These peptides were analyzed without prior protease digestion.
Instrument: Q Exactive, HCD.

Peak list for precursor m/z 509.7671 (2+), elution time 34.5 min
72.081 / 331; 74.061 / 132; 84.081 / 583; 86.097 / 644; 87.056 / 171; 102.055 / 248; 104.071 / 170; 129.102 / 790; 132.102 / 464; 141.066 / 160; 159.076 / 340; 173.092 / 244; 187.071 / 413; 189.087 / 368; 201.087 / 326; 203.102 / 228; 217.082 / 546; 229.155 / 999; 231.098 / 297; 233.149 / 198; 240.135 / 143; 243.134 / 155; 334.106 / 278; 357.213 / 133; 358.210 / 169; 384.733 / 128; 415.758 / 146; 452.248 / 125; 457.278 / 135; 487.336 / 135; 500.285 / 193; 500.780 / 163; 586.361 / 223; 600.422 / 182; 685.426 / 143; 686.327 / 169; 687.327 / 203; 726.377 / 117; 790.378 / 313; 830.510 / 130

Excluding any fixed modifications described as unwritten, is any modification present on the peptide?
Yes, the following: oxidation on M3.

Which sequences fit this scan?
GEM(ox)VTKQPL [99%]

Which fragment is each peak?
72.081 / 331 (immonium V); 74.061 / 132 (immonium T); 84.081 / 583 (immonium K-NH3); 86.097 / 644 (immonium L/I); 87.056 / 171 (?); 102.055 / 248 (immonium E); 104.071 / 170 (?); 129.102 / 790 (?); 132.102 / 464 (y1); 141.066 / 160 (?); 159.076 / 340 (a2); 173.092 / 244 (?); 187.071 / 413 (b2); 189.087 / 368 (?); 201.087 / 326 (?); 203.102 / 228 (?); 217.082 / 546 (?); 229.155 / 999 (y2); 231.098 / 297 (?); 233.149 / 198 (?); 240.135 / 143 (?); 243.134 / 155 (?); 334.106 / 278 (b3); 357.213 / 133 (y3); 358.210 / 169 (internal TKQ); 384.733 / 128 (?); 415.758 / 146 (?); 452.248 / 125 (?); 457.278 / 135 (internal VTKQ); 487.336 / 135 (?); 500.285 / 193 (?); 500.780 / 163 (?); 586.361 / 223 (y5); 600.422 / 182 (?); 685.426 / 143 (y6); 686.327 / 169 (?); 687.327 / 203 (?); 726.377 / 117 (b7-CH4SO); 790.378 / 313 (b7); 830.510 / 130 (?)

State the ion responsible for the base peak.
For m/z 229.155, the assignment is y2: the last 2 residues (PL), charge 1+.

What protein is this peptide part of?
Exportin-1 (XPO1, O14980), residues 736 to 744.